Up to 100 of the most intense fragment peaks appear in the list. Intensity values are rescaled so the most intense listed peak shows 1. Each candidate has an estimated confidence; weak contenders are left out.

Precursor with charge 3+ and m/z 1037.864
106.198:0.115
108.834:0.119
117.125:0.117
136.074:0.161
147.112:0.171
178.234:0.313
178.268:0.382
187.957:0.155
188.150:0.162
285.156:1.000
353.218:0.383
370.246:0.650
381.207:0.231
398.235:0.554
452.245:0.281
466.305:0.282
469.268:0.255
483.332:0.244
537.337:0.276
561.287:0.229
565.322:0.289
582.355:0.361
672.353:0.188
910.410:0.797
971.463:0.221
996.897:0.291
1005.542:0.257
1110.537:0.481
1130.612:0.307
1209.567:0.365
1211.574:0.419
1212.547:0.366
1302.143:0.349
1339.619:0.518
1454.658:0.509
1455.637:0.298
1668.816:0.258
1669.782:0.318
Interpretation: LGNLIAIYDDNKITIDGATSISFDEDVAK
Match confidence: good
Chemical formula: C137H219N33O49
Theoretical neutral mass: 3110.5659 Da
Bond coverage: 11 of 28
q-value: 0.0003
Assignments: y1+ +K (147.112) | y5+ (561.287) | y8+ +SFD (910.410) | y10+ +SI (1110.537) | y11+ +T (1211.574) | y13+ +GA (1339.619) | y14+ +D (1454.658) | y16+ +TI (1668.816) | b3+ +LGN (285.156) | b4+ +L (398.235) | b6+ +IA (582.355) | b4-NH3+ (381.207) | a4+ (370.246) | Y immonium (136.074)

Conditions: The sample: organism: Saccharomyces cerevisiae. The enzyme used for digestion was trypsin. The experiment used HCD for fragmentation.